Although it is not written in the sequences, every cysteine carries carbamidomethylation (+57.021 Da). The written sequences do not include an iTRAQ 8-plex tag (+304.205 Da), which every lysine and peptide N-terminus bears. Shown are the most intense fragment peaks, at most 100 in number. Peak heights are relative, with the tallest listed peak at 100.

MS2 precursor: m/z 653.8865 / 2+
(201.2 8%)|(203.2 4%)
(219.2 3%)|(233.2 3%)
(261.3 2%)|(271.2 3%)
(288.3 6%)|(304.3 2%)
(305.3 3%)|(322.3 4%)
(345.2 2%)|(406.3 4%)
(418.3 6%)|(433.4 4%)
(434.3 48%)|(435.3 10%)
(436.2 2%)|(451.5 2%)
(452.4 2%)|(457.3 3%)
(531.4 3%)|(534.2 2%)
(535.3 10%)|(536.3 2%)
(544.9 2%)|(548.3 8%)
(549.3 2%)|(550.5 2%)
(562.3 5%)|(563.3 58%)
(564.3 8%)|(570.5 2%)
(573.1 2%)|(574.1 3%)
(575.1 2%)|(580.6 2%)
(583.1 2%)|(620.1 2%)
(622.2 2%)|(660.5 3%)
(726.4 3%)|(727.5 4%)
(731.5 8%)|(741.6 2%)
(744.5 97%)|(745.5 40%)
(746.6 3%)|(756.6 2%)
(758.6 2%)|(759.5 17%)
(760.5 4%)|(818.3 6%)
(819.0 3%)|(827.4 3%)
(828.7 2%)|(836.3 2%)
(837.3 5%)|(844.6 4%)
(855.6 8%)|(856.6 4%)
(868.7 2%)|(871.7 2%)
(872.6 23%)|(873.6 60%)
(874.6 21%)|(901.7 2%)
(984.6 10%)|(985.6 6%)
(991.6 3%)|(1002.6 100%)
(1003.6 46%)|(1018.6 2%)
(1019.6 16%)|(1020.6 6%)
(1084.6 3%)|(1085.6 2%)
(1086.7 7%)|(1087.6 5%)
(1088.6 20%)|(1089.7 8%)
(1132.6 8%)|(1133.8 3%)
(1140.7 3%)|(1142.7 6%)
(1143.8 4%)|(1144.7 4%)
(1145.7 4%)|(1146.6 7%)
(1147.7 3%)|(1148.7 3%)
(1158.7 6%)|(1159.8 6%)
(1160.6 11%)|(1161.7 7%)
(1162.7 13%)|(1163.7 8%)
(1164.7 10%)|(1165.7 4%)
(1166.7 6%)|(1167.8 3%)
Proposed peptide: EEPVLFLR [99%]
Mods: only the fixed ones
Molecular formula: C54[13C]7H99N14[15N]O16
Calculated mass: 1305.7599 Da
Explained intensity: 54%
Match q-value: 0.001
Ions assigned: y6 (744.5), y7 (873.6), b2 (563.3), b1 (434.3), y6 13C (745.5), b5 (872.6), y7 13C (874.6), b4 (759.5), b6 (1019.6), a2 (535.3), y3 (435.3), y7-H2O (855.6), b7 (1132.6), y4 (548.3), b2 13C (564.3), a4 (731.5), b6 13C (1020.6), y3-NH3 (418.3), y2 (288.3), y6-NH3 (727.5), a5 (844.6), a1 (406.3), b4 13C (760.5), y2-NH3 (271.2), b7 13C (1133.8), a6 (991.6), y4-NH3 (531.4), b3 (660.5), y4 13C (549.3), y3 13C (436.2)

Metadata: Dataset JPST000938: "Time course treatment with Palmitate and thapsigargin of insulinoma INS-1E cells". This one is from Rattus rattus. Recorded for this sample: material: INS-1E insulinoma cells; strain: INS-1E. Cleaved with trypsin. Instrument: LTQ Orbitrap Velos; fragmentation: CID. Expect fragment mass errors of up to 0.5 m/z.